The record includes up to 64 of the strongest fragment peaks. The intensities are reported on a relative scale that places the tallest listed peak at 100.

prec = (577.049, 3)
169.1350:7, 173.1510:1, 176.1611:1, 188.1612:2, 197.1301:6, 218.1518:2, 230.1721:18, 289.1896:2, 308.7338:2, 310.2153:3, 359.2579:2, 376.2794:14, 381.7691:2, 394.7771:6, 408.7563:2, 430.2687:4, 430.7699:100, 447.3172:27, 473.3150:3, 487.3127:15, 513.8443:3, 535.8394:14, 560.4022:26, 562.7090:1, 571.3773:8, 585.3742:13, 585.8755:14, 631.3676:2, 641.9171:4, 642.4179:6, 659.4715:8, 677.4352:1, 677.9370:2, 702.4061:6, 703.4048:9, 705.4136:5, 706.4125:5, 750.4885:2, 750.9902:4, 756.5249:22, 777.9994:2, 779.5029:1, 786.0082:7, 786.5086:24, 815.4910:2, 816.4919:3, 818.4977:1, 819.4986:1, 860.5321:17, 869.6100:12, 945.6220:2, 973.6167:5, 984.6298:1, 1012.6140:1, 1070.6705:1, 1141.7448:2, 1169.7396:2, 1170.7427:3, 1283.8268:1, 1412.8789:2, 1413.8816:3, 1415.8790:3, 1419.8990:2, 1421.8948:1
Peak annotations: 376.28 y(1) | 447.32 y(2) | 560.40 y(3) | 659.47 y(4) | 756.52 y(5) | 869.61 y(6) | 984.63 y(7) | 860.53 b(4) | 430.77 b(4)(2+) | 973.62 b(5) | 487.31 b(5)(2+) | 1070.67 b(6) | 535.84 b(6)(2+) | 1169.74 b(7) | 585.37 b(7)(2+) | 641.92 b(8)(2+) | 677.44 b(9)(2+) | 945.62 a(5) | 1141.74 a(7) | 571.38 prec-17(3+) | 169.14 internal PV-28 | 197.13 internal PV | 310.22 internal LPV | 230.17 whole tag | 585.88 b(7)(2+) isotope | 642.42 b(8)(2+) isotope | 1170.74 b(7) isotope
Best candidate: [TMT6plex]-GK[TMT6plex]TDLPVIAK[TMT6plex] [high, 99%]
Mods: a TMT 6/10/11-plex tag on the N-terminus, a TMT 6/10/11-plex tag on K2 and a TMT 6/10/11-plex tag on K10
Matched intensity: 74%
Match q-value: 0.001
From protein: Dihydroorotate dehydrogenase (pyrD, B8FT08)
Position in protein: 168-177
Protein's organism: Desulfitobacterium hafniense
Order not fixed by the main ion series: G1-T3

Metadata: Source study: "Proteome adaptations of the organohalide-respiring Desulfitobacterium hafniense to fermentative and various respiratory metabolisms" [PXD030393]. The sample originates from Desulfitobacterium hafniense DCB-2. Cleaved with trypsin. Mass spectrometer Orbitrap Fusion Lumos, fragmentation HCD.